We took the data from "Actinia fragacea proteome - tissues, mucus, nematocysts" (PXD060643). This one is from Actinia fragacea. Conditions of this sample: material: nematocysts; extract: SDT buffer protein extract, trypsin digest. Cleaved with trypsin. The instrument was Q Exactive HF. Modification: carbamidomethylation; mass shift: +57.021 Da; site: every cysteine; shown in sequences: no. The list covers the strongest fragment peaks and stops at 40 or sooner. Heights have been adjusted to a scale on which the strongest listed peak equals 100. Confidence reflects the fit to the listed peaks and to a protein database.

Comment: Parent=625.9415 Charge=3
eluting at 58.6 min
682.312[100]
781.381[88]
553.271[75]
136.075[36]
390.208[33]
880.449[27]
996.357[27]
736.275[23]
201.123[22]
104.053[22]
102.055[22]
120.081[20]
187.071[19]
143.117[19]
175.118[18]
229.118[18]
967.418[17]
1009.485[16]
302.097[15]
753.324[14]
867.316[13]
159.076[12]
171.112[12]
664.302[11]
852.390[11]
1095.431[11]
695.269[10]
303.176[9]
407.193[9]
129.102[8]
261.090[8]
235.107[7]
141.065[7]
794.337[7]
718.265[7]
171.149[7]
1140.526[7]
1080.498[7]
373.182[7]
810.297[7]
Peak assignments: 175.118 = y1+, 303.176 = y2+, 390.208 = y3+, 553.271 = y4+, 682.312 = y5+, 781.381 = y6+, 880.449 = y7+, 1009.485 = y8+, 1140.526 = y9+, 187.071 = b2+, 302.097 = b3+, 736.275 = b7+, 867.316 = b8+, 996.357 = b9+, 1095.431 = b10+, 373.182 = y3-NH3+, 664.302 = y5-H2O+, 718.265 = b7-H2O+, 159.076 = a2+, 201.123 = internal EV-CO, 229.118 = internal EV, 261.090 = internal ME, 695.269 = internal PSSYME, 102.055 = immonium E, 104.053 = immonium M, 136.075 = immonium Y
Peptide call: ADDPSSYMEVVEYSQR
Estimated probability: 0.99
Modified residues: none
Intensity explained: 81%
Backbone bonds with an ion: 11 of 15
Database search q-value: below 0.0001
Protein: Clathrin heavy chain (LOC116303332, A0A6P8IR16)
Residues whose order the peaks leave open: A1-D2, P4-Y7